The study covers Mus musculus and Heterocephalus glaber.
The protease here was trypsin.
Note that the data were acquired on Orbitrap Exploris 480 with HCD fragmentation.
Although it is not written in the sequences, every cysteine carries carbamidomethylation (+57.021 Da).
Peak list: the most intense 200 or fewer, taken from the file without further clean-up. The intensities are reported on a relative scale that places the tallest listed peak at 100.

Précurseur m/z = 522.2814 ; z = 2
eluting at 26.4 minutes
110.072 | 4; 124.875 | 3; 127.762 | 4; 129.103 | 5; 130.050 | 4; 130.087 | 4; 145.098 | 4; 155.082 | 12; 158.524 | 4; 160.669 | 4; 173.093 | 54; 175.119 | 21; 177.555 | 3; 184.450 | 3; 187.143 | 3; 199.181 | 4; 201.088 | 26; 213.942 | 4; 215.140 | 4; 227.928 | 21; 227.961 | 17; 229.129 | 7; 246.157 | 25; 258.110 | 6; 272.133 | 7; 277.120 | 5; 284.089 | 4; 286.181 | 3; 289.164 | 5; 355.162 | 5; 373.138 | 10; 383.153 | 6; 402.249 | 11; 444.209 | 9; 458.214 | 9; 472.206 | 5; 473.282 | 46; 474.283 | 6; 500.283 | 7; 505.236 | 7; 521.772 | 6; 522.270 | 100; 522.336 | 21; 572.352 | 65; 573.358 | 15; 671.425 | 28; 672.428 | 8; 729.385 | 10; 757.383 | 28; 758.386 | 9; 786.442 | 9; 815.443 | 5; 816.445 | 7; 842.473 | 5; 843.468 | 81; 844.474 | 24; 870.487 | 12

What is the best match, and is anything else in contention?
* AEGDVVALNR	strong, 90%

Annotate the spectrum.
y1	175.12
y2	289.16
y3	402.25
y4	473.28
y5	572.35
y6	671.43
y7	786.44
y8	843.47
b2	201.09
b3	258.11
b4	373.14
b5	472.21
y2-17	272.13
a2	173.09
a5	444.21
y4 13C	474.28
y5 13C	573.36
y6 13C	672.43
y8 13C	844.47

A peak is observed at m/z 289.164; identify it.
m/z 289.164 is assigned as y2, that is, the last 2 residues (NR), charge 1+.

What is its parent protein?
Tropomyosin alpha-4 chain (GW7_08350, G5C2V2, Heterocephalus glaber), residues 288 to 297 (other genes whose proteins hold it: 1).